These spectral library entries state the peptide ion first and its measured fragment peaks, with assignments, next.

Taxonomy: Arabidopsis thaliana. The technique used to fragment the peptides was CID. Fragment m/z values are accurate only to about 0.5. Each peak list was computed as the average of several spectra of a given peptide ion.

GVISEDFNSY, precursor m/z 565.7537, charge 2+
269.25 / 30 [y2]
288.33 / 36
346.47 / 45
355.39 / 49
356.52 / 40
373.28 / 37
382.66 / 49
383.38 / 100 [y3]
388.39 / 24
400.35 / 31
401.33 / 41
431.02 / 29
433.06 / 32
434.35 / 78
435.21 / 37
448.73 / 32
450.85 / 26
464.76 / 25
475.19 / 30
486.29 / 32 [b5]
490.85 / 30
492.43 / 97
501.32 / 38
502.40 / 31
503.89 / 27
505.25 / 28
506.43 / 24
521.08 / 36
525.08 / 25
528.38 / 52
529.59 / 52
530.38 / 57 [y4]
533.69 / 35
534.55 / 44
645.38 / 59 [y5]
861.54 / 35 [y7]
949.70 / 25 [b9]
1091.77 / 52
1092.72 / 72
1093.63 / 62
Conf.: secure, 99%